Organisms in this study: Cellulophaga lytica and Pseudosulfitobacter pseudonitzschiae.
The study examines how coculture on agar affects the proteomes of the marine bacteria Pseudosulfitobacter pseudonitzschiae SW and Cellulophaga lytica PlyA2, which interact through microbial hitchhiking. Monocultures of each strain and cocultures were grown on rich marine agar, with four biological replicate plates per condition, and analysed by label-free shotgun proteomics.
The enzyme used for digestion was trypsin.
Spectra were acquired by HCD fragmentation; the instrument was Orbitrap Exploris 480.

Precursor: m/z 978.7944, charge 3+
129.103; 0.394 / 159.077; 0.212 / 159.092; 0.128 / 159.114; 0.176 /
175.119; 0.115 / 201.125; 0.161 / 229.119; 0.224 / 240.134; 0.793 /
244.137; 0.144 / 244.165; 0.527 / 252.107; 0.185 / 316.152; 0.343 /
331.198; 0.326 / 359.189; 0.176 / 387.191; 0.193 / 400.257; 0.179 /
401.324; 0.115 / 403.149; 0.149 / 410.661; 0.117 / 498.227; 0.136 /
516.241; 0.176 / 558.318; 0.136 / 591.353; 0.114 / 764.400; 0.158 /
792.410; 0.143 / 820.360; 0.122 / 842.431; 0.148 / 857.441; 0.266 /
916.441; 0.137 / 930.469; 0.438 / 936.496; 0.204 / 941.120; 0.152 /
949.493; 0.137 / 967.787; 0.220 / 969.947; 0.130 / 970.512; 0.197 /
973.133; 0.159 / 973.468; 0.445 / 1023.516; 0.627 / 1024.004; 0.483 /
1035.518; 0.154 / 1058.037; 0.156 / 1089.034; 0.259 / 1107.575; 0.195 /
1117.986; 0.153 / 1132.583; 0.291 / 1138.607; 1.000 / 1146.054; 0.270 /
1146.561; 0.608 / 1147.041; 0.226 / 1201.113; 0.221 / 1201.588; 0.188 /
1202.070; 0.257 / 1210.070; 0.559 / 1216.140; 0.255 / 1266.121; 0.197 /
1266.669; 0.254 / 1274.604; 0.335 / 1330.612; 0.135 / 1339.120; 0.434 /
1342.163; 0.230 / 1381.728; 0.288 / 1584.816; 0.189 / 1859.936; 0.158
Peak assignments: y2 (244.165), y3 (331.198), y5 (591.353), y10 (1138.607), y12 (1381.728), y14++ (792.410), y16 (1859.936), y16++ (930.469), y17++ (1023.516), y18++ (1089.034), y19++ (1146.054), y20++ (1210.070), y21++ (1274.604), y22++ (1339.120), b2 (159.077), b4 (387.191), y1-H2O (129.103), y22-NH3++ (1330.612), b3-H2O (240.134), b5-H2O (498.227), precursor-NH3+++ (973.133), internal SL (201.125), internal VE (229.119), internal SVE (316.152), immonium W (159.092), precursor-NH3+++ M+1 (973.468), y19++ M+1 (1146.561)
Top candidate: ASVEEQNMWFEAMDKPSLSYFLSPK (prob. 0.99)
Chemical formula: C133H196N30O41S2
Monoisotopic mass: 2933.3616 Da
Matched intensity: 57%
Bond coverage: 14 of 24
Species: Cellulophaga lytica
Precursor neutral mass: 2933.361 Da
Termini: one end was not made by the enzyme